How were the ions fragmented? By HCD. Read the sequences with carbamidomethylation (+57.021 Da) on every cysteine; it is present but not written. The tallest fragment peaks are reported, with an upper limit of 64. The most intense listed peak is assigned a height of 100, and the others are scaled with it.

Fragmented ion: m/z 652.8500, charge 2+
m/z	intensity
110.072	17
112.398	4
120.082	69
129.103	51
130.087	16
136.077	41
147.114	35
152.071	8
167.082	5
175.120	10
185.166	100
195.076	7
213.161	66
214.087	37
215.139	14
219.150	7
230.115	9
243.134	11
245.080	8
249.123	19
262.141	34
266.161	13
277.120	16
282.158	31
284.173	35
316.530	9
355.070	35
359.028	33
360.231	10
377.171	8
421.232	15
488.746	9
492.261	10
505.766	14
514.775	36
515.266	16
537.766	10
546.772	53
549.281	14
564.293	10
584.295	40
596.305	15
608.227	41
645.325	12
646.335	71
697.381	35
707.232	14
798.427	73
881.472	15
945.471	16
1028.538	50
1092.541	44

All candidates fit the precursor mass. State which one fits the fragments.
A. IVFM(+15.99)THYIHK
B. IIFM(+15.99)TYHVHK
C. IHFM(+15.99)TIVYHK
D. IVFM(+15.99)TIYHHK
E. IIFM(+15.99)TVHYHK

Which one? D, IVFM(+15.99)TIYHHK. Matching b and y ions: 10 for A, 3 for B, 3 for C, 12 for D and 4 for E.

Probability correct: 0.99
Peaks accounted for:
147.114,y(1)+ +K
284.173,y(2)+ +H
421.232,y(3)+ +H
584.295,y(4)+ +Y
697.381,y(5)+ +I
798.427,y(6)+ +T
945.471,y(7)+ +M(+15.99)
1092.541,y(8)+ +F
546.772,y(8)++
596.305,y(9)++ +V
213.161,b(2)+ +IV
360.231,b(3)+ +F
129.103,y(1)-H2O+
130.087,y(1)-NH3+
266.161,y(2)-H2O+
881.472,y(7)-CH4SO+
1028.538,y(8)-CH4SO+
514.775,y(8)-CH4SO++
537.766,y(8)-H2O++
185.166,a(2)+
215.139,int TI
515.266,int TIYH
110.072,imm(H)
120.082,imm(F)
136.077,imm(Y)